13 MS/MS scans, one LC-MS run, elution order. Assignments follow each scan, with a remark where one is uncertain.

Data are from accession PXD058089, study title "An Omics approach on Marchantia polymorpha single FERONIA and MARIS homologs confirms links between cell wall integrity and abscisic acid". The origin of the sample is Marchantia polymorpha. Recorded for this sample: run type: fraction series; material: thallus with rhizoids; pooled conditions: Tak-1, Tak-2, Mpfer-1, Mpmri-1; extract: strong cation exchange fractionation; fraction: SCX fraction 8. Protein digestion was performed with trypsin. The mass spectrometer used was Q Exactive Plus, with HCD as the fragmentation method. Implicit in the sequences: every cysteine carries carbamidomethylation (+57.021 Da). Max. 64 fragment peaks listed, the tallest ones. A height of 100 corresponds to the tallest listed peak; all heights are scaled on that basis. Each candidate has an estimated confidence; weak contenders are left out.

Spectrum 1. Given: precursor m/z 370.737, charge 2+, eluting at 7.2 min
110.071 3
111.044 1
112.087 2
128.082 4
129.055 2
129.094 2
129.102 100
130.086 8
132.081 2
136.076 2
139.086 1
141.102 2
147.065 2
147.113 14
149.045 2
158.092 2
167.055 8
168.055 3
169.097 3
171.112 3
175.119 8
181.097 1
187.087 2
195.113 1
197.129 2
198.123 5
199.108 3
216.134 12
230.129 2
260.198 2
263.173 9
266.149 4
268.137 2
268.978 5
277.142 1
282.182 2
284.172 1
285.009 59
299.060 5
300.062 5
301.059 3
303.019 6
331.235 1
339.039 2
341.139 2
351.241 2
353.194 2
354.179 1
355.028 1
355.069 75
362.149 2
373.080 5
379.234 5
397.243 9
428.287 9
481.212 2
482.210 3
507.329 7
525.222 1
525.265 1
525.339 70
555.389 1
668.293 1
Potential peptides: unassigned

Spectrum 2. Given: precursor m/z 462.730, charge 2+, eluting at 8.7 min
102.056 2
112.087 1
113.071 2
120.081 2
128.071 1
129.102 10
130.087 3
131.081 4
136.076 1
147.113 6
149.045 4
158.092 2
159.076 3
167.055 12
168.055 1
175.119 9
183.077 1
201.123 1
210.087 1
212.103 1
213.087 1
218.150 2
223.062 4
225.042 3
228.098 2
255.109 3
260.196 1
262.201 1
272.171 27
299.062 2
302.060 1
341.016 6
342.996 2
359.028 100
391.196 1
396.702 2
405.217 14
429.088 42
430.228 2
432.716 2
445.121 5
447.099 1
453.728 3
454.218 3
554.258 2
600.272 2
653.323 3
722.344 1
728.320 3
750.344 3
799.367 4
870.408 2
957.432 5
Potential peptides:
1. DRVYSER 85%
Explained intensity: 16%
Stretches of unproven order: S5-E6
Peak labels:
ion	m/z
y6 2+	405.217
y1	175.119
y5	653.323
prec-NH3 2+	454.218
b2-NH3	255.109
b6	750.344
prec-H2O 2+	453.728
y4	554.258
imm E	102.056
y6-NH3 2+	396.702
y1-NH3	158.092
imm R-NH3	112.087
a6	722.344
imm Y	136.076
y3	391.196

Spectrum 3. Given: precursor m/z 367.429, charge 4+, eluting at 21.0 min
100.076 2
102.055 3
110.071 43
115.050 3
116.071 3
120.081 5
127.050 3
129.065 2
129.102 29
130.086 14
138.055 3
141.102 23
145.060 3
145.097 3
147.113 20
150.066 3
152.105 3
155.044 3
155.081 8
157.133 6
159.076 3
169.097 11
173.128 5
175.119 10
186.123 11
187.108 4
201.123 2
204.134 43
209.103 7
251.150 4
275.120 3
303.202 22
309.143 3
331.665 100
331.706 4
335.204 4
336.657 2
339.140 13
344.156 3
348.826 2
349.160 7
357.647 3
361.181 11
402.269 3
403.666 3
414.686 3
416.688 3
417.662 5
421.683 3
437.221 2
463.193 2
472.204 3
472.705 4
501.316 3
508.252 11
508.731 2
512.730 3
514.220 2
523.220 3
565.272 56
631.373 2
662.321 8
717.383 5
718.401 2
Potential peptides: no confident match

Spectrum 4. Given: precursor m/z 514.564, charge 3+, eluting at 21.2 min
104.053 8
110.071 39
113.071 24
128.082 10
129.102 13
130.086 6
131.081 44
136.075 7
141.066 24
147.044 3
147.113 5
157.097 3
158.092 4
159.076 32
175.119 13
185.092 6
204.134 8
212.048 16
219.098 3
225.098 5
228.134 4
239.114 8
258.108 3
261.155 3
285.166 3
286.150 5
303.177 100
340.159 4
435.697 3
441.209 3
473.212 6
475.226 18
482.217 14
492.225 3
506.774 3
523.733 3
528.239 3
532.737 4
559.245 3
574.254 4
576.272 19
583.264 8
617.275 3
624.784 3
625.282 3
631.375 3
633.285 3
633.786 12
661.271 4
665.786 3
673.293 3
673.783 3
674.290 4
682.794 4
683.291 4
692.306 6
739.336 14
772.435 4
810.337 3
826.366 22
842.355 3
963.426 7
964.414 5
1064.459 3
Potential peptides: no peptide assigned

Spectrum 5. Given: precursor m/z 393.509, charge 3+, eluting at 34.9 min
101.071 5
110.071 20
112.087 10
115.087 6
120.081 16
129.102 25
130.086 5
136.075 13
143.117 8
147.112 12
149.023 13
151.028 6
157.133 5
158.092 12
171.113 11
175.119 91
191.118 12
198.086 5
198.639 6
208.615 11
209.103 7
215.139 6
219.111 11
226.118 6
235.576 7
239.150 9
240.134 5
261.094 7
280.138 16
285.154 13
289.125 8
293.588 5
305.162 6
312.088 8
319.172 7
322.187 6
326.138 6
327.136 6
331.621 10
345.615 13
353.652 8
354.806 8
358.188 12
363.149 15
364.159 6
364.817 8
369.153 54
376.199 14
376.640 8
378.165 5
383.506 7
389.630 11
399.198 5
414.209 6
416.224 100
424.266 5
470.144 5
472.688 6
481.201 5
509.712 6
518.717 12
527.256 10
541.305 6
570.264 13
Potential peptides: unassigned

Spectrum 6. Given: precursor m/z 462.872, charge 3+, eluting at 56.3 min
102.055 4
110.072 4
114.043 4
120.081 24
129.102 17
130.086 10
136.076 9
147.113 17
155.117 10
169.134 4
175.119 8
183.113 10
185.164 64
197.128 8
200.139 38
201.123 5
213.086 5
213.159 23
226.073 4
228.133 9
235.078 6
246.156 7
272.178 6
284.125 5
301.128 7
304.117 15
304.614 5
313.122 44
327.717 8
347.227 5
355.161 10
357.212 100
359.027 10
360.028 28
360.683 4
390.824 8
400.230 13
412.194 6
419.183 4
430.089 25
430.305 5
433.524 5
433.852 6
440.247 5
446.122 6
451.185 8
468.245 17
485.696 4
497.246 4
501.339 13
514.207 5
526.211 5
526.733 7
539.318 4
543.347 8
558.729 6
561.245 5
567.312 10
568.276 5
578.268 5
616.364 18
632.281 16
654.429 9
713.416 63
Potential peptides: unassigned

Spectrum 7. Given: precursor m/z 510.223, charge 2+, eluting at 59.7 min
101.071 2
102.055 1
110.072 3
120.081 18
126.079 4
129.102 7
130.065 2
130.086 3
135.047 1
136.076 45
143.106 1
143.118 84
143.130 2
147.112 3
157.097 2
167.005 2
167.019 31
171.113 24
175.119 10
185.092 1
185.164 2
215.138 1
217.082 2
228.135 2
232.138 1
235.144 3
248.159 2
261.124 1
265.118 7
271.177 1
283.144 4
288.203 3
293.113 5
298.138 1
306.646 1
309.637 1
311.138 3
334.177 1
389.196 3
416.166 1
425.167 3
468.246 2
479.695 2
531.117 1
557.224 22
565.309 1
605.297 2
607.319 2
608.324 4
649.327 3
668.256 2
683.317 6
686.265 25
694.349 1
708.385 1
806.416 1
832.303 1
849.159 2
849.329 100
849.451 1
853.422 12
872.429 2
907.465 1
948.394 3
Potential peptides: none found

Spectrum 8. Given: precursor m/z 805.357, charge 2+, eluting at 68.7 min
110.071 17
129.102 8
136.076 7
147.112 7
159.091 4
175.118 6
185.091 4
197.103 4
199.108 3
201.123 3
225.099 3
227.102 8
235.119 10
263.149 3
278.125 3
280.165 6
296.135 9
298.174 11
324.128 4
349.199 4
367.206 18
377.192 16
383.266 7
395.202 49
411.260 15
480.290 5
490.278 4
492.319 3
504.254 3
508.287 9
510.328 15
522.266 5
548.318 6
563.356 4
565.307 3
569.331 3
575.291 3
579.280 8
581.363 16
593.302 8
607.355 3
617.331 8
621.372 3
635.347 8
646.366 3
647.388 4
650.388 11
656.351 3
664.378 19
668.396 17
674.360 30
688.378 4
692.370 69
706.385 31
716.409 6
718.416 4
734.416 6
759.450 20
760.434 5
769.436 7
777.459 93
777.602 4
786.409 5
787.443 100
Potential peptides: no confident match

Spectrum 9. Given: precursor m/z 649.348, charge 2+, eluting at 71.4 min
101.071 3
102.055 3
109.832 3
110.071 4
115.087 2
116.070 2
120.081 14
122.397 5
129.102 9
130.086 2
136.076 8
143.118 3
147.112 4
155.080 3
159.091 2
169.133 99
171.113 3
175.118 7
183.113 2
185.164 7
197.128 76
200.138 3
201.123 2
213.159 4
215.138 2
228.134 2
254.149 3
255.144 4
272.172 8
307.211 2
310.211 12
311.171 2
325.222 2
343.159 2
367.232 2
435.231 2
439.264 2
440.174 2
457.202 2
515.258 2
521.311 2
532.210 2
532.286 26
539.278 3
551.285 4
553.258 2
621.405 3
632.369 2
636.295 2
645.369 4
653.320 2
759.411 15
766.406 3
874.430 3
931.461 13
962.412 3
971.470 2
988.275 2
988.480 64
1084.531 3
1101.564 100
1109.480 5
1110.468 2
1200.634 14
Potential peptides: unknown

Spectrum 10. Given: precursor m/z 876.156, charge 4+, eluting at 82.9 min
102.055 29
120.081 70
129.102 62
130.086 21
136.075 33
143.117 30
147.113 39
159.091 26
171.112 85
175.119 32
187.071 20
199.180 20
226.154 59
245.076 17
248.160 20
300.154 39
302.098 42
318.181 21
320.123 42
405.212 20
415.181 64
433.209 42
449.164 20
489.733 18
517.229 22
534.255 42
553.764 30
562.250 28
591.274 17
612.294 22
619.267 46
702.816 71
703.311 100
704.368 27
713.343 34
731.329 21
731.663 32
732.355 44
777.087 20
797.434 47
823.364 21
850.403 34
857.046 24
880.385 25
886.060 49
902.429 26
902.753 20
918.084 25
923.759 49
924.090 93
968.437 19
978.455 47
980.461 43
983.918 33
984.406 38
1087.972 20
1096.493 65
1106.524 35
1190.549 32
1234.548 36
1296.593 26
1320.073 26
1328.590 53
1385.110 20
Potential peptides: unassigned

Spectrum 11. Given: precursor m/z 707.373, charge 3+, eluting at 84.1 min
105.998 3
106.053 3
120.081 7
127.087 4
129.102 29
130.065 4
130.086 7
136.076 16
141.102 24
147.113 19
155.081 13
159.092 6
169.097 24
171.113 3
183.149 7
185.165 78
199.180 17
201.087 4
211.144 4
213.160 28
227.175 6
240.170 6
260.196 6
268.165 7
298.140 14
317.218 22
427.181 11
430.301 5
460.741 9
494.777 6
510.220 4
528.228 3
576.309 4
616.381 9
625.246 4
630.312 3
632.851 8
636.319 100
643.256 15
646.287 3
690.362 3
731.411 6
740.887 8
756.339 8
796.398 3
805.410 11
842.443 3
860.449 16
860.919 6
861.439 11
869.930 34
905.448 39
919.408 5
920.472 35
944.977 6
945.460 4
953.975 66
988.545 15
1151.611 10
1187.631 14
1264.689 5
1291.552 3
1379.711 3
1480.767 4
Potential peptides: unknown

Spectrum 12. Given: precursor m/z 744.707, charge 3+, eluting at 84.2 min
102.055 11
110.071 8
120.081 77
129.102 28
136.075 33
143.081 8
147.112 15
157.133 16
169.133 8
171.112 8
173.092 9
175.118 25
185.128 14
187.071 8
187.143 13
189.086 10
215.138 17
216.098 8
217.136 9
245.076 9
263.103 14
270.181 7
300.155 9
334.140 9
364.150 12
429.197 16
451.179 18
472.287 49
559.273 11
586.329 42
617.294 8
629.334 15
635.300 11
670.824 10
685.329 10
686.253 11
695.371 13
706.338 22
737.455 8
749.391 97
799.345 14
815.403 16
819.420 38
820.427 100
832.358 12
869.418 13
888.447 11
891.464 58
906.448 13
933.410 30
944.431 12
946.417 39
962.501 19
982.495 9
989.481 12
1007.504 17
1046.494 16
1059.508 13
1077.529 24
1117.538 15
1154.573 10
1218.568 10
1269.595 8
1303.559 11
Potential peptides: no confident match

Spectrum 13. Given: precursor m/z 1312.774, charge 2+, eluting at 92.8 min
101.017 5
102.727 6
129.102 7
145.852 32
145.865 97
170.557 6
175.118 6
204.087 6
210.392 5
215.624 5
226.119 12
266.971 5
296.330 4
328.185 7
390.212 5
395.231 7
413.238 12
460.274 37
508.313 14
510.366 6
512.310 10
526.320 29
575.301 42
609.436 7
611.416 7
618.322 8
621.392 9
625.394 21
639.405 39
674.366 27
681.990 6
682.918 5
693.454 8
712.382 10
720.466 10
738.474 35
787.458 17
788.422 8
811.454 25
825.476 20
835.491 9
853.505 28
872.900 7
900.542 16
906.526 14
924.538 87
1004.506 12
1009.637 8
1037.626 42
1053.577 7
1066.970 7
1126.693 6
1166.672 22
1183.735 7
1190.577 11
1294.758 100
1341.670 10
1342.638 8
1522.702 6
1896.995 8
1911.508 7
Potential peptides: unassigned